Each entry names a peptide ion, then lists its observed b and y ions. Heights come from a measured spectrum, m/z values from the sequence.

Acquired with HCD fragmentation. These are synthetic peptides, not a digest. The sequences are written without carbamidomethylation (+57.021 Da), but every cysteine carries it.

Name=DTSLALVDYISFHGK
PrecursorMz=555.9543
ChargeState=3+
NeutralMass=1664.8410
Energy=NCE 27
n | Product m/z | I(rel) | assignment
1 | 147.113 | 10 | y1
2 | 217.082 | 60 | b2
3 | 341.193 | 16 | y3
4 | 426.224 | 12 | y7++
5 | 533.272 | 48 | y9++
6 | 575.294 | 62 | y5
7 | 589.814 | 45 | y10++
8 | 625.332 | 100 | y11++
9 | 681.874 | 27 | y12++
10 | 688.378 | 28 | y6
11 | 725.390 | 52 | y13++
12 | 851.441 | 37 | y7
13 | 966.468 | 76 | y8
14 | 1065.536 | 57 | y9
15 | 1178.620 | 14 | y10
16 | 1249.658 | 15 | y11

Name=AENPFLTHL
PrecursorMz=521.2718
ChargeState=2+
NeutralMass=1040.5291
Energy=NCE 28
n | Product m/z | I(rel) | assignment
1 | 132.102 | 1 | y1
2 | 201.087 | 67 | b2
3 | 269.161 | 20 | y2
4 | 315.130 | 23 | b3
5 | 315.684 | 2 | y5++
6 | 364.211 | 40 | y6++
7 | 370.208 | 24 | y3
8 | 421.232 | 28 | y7++
9 | 483.293 | 20 | y4
10 | 485.753 | 1 | y8++
11 | 559.251 | 1 | b5
12 | 630.361 | 18 | y5
13 | 672.335 | 1 | b6
14 | 727.414 | 100 | y6
15 | 841.457 | 43 | y7
16 | 970.499 | 1 | y8

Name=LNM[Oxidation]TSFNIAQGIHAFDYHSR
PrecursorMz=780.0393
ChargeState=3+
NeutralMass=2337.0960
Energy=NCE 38
n | Product m/z | I(rel) | assignment
1 | 175.119 | 46 | y1
2 | 228.134 | 64 | b2
3 | 262.151 | 13 | y2
4 | 375.170 | 14 | b3
5 | 399.210 | 12 | y3
6 | 516.736 | 29 | y8++
7 | 562.273 | 100 | y4
8 | 677.300 | 18 | y5
9 | 701.337 | 21 | y12++
10 | 824.361 | 36 | b7
11 | 824.369 | 36 | y6
12 | 895.406 | 66 | y7
13 | 982.474 | 17 | y17++
14 | 1032.465 | 72 | y8
15 | 1145.549 | 14 | y9
16 | 1202.570 | 39 | y10
17 | 1330.629 | 15 | y11
18 | 1401.666 | 27 | y12

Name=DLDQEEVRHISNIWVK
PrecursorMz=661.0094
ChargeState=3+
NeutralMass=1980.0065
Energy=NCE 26
n | Product m/z | I(rel) | assignment
1 | 147.113 | 11 | y1
2 | 229.118 | 24 | b2
3 | 246.181 | 6 | y2
4 | 344.145 | 10 | b3
5 | 432.261 | 4 | y3
6 | 561.762 | 11 | b9++
7 | 576.835 | 6 | y9++
8 | 601.246 | 1 | b5
9 | 618.304 | 10 | b10++
10 | 626.370 | 7 | y10++
11 | 690.891 | 15 | y11++
12 | 718.842 | 7 | b12++
13 | 746.420 | 20 | y6
14 | 755.412 | 22 | y12++
15 | 775.384 | 18 | b13++
16 | 819.442 | 29 | y13++
17 | 868.424 | 17 | b14++
18 | 876.955 | 100 | y14++
19 | 917.958 | 8 | b15++
20 | 985.458 | 2 | b8
21 | 996.562 | 1 | y8
22 | 1122.517 | 2 | b9

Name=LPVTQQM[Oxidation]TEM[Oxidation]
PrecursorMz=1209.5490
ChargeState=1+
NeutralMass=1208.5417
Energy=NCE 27
n | Product m/z | I(rel) | assignment
1 | 166.053 | 4 | y1
2 | 211.144 | 8 | b2
3 | 295.096 | 7 | y2
4 | 310.213 | 6 | b3
5 | 396.144 | 11 | y3
6 | 411.260 | 11 | b4
7 | 539.319 | 43 | b5
8 | 543.179 | 19 | y4
9 | 667.377 | 100 | b6
10 | 671.237 | 46 | y5
11 | 799.296 | 18 | y6
12 | 814.413 | 64 | b7
13 | 900.344 | 46 | y7
14 | 915.460 | 40 | b8
15 | 999.412 | 7 | y8
16 | 1044.503 | 80 | b9
17 | 1096.465 | 31 | y9

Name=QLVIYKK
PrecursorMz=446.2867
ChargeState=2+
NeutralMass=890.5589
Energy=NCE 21
n | Product m/z | I(rel) | assignment
1 | 147.113 | 6 | y1
2 | 242.150 | 7 | b2
3 | 275.208 | 3 | y2
4 | 325.715 | 3 | y5++
5 | 341.218 | 3 | b3
6 | 373.234 | 1 | b6++
7 | 382.257 | 1 | y6++
8 | 438.271 | 100 | y3
9 | 454.302 | 1 | b4
10 | 551.355 | 12 | y4
11 | 617.366 | 1 | b5
12 | 650.424 | 20 | y5
13 | 745.461 | 1 | b6
14 | 763.508 | 2 | y6

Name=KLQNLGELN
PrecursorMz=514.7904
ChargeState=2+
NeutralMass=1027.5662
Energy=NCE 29
n | Product m/z | I(rel) | assignment
1 | 133.061 | 100 | y1
2 | 242.186 | 3 | b2
3 | 246.145 | 35 | y2
4 | 299.190 | 1 | b5++
5 | 327.700 | 3 | b6++
6 | 370.245 | 10 | b3
7 | 375.187 | 1 | y3
8 | 392.222 | 3 | b7++
9 | 432.209 | 4 | y4
10 | 484.288 | 4 | b4
11 | 545.293 | 3 | y5
12 | 597.372 | 15 | b5
13 | 654.393 | 9 | b6
14 | 659.336 | 2 | y6
15 | 783.436 | 79 | b7
16 | 787.394 | 1 | y7
17 | 896.520 | 50 | b8

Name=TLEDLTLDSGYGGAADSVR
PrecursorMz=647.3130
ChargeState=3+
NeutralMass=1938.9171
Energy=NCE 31
n | Product m/z | I(rel) | assignment
1 | 175.119 | 100 | y1
2 | 215.139 | 31 | b2
3 | 361.219 | 8 | y3
4 | 459.209 | 14 | b4
5 | 476.246 | 28 | y4
6 | 547.283 | 44 | y5
7 | 572.293 | 6 | b5
8 | 673.340 | 12 | b6
9 | 675.342 | 27 | y7
10 | 732.363 | 81 | y8
11 | 786.424 | 7 | b7
12 | 895.427 | 9 | y9
13 | 952.448 | 8 | y10
14 | 1039.480 | 11 | y11
15 | 1045.505 | 7 | b10
16 | 1154.507 | 9 | y12

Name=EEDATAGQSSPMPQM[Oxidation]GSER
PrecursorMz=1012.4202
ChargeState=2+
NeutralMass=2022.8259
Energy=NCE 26
n | Product m/z | I(rel) | assignment
1 | 175.119 | 8 | y1
2 | 259.092 | 2 | b2
3 | 304.162 | 7 | y2
4 | 374.119 | 4 | b3
5 | 391.194 | 4 | y3
6 | 445.157 | 8 | b4
7 | 448.215 | 23 | y4
8 | 546.204 | 12 | b5
9 | 595.250 | 6 | y5
10 | 617.241 | 17 | b6
11 | 674.263 | 7 | b7
12 | 704.303 | 4 | y13++
13 | 723.309 | 1 | y6
14 | 739.822 | 7 | y14++
15 | 790.346 | 13 | y15++
16 | 802.321 | 22 | b8
17 | 820.362 | 92 | y7
18 | 825.864 | 7 | y16++
19 | 883.378 | 8 | y17++
20 | 889.353 | 15 | b9
21 | 951.402 | 5 | y8
22 | 976.385 | 25 | b10
23 | 1048.455 | 100 | y9
24 | 1135.487 | 41 | y10
25 | 1204.479 | 21 | b12
26 | 1222.519 | 47 | y11
27 | 1350.578 | 9 | y12
28 | 1407.599 | 26 | y13
29 | 1478.636 | 13 | y14
30 | 1579.684 | 2 | y15

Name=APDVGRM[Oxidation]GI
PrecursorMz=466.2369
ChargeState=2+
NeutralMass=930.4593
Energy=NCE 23
n | Product m/z | I(rel) | assignment
1 | 132.102 | 1 | y1
2 | 169.097 | 11 | b2
3 | 189.123 | 1 | y2
4 | 284.124 | 11 | b3
5 | 324.679 | 1 | y6++
6 | 336.159 | 1 | y3
7 | 372.179 | 2 | b7++
8 | 382.192 | 3 | y7++
9 | 383.193 | 7 | b4
10 | 400.690 | 3 | b8++
11 | 430.718 | 100 | y8++
12 | 440.214 | 1 | b5
13 | 492.260 | 1 | y4
14 | 549.281 | 26 | y5
15 | 596.315 | 1 | b6
16 | 648.350 | 13 | y6
17 | 743.350 | 1 | b7
18 | 763.377 | 29 | y7
19 | 860.429 | 3 | y8

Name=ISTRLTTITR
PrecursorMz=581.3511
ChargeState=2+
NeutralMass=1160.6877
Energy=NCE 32
n | Product m/z | I(rel) | assignment
1 | 175.119 | 100 | y1
2 | 201.123 | 20 | b2
3 | 276.167 | 7 | y2
4 | 430.769 | 7 | y7++
5 | 458.272 | 15 | b4
6 | 481.293 | 13 | y8++
7 | 490.298 | 9 | y4
8 | 524.809 | 17 | y9++
9 | 591.346 | 29 | y5
10 | 672.404 | 7 | b6
11 | 704.430 | 34 | y6
12 | 773.452 | 20 | b7
13 | 886.536 | 24 | b8
14 | 987.583 | 37 | b9

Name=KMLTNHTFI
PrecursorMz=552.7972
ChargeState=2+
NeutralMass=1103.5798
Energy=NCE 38
n | Product m/z | I(rel) | assignment
1 | 132.102 | 39 | y1
2 | 260.143 | 33 | b2
3 | 279.170 | 87 | y2
4 | 316.164 | 4 | y5++
5 | 363.192 | 100 | b6++
6 | 373.227 | 24 | b3
7 | 380.218 | 5 | y3
8 | 413.716 | 49 | b7++
9 | 474.274 | 11 | b4
10 | 487.250 | 5 | b8++
11 | 517.277 | 35 | y4
12 | 588.317 | 38 | b5
13 | 631.320 | 9 | y5
14 | 725.376 | 40 | b6
15 | 732.367 | 17 | y6
16 | 826.424 | 16 | b7
17 | 845.452 | 20 | y7
18 | 973.492 | 3 | b8
19 | 976.492 | 13 | y8

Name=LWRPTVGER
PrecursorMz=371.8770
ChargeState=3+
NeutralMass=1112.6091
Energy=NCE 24
n | Product m/z | I(rel) | assignment
1 | 175.119 | 3 | y1
2 | 181.095 | 1 | y3++
3 | 228.640 | 1 | b3++
4 | 230.629 | 1 | y4++
5 | 300.171 | 1 | b2
6 | 327.690 | 2 | b5++
7 | 329.680 | 1 | y6++
8 | 361.183 | 10 | y3
9 | 407.730 | 21 | y7++
10 | 456.272 | 1 | b3
11 | 460.251 | 3 | y4
12 | 500.770 | 100 | y8++
13 | 561.299 | 1 | y5
14 | 654.372 | 4 | b5
15 | 658.352 | 5 | y6

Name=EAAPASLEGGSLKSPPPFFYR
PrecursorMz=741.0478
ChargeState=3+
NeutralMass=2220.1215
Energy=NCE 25
n | Product m/z | I(rel) | assignment
1 | 175.119 | 1 | y1
2 | 201.087 | 23 | b2
3 | 243.129 | 1 | y3++
4 | 272.124 | 15 | b3
5 | 365.190 | 1 | y5++
6 | 413.716 | 3 | y6++
7 | 440.214 | 1 | b5
8 | 462.242 | 21 | y7++
9 | 505.758 | 6 | y8++
10 | 527.246 | 1 | b6
11 | 569.806 | 2 | y9++
12 | 632.319 | 1 | y4
13 | 640.330 | 2 | b7
14 | 669.864 | 1 | y11++
15 | 698.359 | 2 | b15++
16 | 698.375 | 2 | y12++
17 | 726.885 | 11 | y13++
18 | 729.372 | 9 | y5
19 | 791.407 | 18 | y14++
20 | 826.425 | 9 | y6
21 | 847.949 | 18 | y15++
22 | 891.465 | 39 | y16++
23 | 923.477 | 16 | y7
24 | 926.983 | 23 | y17++
25 | 975.510 | 100 | y18++
26 | 1010.509 | 11 | y8
27 | 1011.028 | 15 | y19++
28 | 1138.604 | 2 | y9